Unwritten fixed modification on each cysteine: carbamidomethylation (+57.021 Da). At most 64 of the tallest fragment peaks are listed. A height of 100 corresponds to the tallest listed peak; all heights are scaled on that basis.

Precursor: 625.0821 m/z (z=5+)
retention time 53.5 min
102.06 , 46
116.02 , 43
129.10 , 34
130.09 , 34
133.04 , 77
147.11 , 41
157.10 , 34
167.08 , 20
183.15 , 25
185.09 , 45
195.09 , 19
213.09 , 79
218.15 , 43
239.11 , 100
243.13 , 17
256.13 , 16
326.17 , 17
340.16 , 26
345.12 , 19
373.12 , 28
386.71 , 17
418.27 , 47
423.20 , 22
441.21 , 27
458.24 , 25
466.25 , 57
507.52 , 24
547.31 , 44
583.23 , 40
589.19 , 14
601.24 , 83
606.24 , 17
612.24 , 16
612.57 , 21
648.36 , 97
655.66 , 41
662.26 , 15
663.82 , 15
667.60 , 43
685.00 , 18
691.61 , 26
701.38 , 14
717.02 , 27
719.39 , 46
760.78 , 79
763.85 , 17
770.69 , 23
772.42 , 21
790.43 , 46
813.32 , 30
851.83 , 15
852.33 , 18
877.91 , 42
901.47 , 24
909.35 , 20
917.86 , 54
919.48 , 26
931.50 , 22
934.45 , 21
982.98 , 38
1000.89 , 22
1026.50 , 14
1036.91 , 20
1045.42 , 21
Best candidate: THTTCPDCPSPIDLSNPSALEAATESLAK and a calcium ion in place of two protons (+37.947 Da), position not fixed by the fragments
Assignment confidence: fairly confident, 90%
Protein: Fetuin-B (Fetub, Q9QXC1)
Protein positions: 150-178
Taxon: Mus musculus
What each peak is:
102.06	imm. E
129.10	y1-18
130.09	y1-17
133.04	imm. C(cam)
147.11	y1
157.10	int. PS-28
167.08	int. PS-18
185.09	int. PS
213.09	int. PD
218.15	y2
239.11	b2
243.13	int. LE
256.13	int. PSA
340.16	b3
345.12	int. CPS
373.12	int. CPD
386.71	y8-18(2+)
418.27	y4
423.20	b4-18
441.21	b4
547.31	y5
583.23	b5-18
601.24	b5
648.36	y6
701.38	y7-18
719.39	y7
760.78	b13(2+)
772.42	y8-18
790.43	y8
813.32	b7
851.83	b15-18(2+)
852.33	b15-18(2+) iso1
877.91	y17(2+)
901.47	y9-18
909.35	b16-17(2+)
917.86	b16(2+)
919.48	y9
934.45	y18(2+)
982.98	y19(2+)
1000.89	b18-18(2+)
1026.50	y20(2+)
1036.91	b19-17(2+)
1045.42	b19(2+)

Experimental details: Source species: Mus musculus. Aged female mice were fed a high-fat diet with angiotensin II infusion to model HFpEF, then treated with semaglutide, vehicle or pair feeding, and compared with chow controls. Left ventricle and plasma proteomes were measured. The sample: material: blood plasma. Digestion enzyme: trypsin. Acquired with HCD fragmentation.